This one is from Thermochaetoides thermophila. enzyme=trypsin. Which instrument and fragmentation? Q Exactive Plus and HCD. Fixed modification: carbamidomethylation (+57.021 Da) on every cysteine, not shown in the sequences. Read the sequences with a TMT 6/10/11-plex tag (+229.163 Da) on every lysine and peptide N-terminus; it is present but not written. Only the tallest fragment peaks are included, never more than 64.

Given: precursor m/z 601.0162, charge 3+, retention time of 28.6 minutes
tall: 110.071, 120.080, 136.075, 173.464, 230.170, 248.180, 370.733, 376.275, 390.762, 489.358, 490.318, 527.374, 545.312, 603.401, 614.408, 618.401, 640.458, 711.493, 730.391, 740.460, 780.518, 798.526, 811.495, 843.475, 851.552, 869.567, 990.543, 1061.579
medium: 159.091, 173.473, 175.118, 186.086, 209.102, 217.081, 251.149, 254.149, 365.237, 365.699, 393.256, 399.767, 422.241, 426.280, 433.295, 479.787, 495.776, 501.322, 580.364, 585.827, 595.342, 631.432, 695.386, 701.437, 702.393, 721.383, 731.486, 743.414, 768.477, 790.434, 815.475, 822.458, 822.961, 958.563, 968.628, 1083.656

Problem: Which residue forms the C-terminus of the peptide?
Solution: Lysine [K].

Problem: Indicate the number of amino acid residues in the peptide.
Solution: The peptide has 12 residues.

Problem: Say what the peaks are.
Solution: 376.275 y1, 490.318 y2, 603.401 y3, 740.460 y4, 370.733 y4^2, 811.495 y5, 958.563 y6, 479.787 y6^2, 545.312 b3, 730.391 b5, 843.475 b6, 990.543 b7, 1061.579 b8, 702.393 a5, 815.475 a6, 595.342 precursor-17^3, 186.086 internal-GQ, 209.102 internal-AH, 251.149 internal-HL, 110.071 imm H, 120.080 imm F, 230.170 intact tag

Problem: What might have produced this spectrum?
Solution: DSIGQIFAHLNK - almost certain, 99%

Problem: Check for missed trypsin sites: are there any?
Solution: Missed cleavages: none.

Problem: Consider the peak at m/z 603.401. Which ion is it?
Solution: At m/z 603.401: y3, corresponding to the last 3 residues (LNK), charge 1+.

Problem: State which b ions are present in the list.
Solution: b3, b5, b6, b7 and b8.

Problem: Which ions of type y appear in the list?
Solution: y1, y2, y3, y4, y5 and y6.